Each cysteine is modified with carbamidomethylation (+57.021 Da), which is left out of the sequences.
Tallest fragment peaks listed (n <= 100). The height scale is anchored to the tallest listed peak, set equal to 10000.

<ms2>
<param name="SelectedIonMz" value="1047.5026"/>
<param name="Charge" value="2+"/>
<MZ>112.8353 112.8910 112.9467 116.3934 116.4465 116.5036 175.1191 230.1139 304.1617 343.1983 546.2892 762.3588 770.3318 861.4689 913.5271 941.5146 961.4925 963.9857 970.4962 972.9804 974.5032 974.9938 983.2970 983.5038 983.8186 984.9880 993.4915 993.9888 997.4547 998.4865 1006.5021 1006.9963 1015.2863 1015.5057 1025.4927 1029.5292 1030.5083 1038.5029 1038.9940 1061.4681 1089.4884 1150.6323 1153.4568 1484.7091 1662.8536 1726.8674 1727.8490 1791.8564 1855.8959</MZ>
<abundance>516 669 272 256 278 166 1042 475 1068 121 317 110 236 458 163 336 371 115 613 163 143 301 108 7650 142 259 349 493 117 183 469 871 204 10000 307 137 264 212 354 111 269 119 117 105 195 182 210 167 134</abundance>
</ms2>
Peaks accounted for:
- y1 +R, 175.1191
- y2 +E, 304.1617
- y4 +LE, 546.2892
- y6 +SE, 762.3588
- b2 +TQ, 230.1139
- b3 +I, 343.1983
- b8, 941.5146
- y9-CH4SO, 1089.4884
- b13-CH4SO, 1484.7091
- b16-CH4SO, 1855.8959
- a8, 913.5271
- parent-CH4SO++, 1015.5057
- parent-H2O++, 1038.5029
- parent-NH3++, 1038.9940
Ranked matches: {"TQINSQLRPM[Oxidation]M[Oxidation]SELEER": "very likely"}
Mods: oxidation on M10 and oxidation on M11
Elemental formula: C84H144N26O32S2
Explained intensity: 46%
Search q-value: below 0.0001
Neutral mass: 2092.991 Da

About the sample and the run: The material is from Homo sapiens. Peptides were produced with trypsin as the protease. These spectra were measured on Q Exactive HF.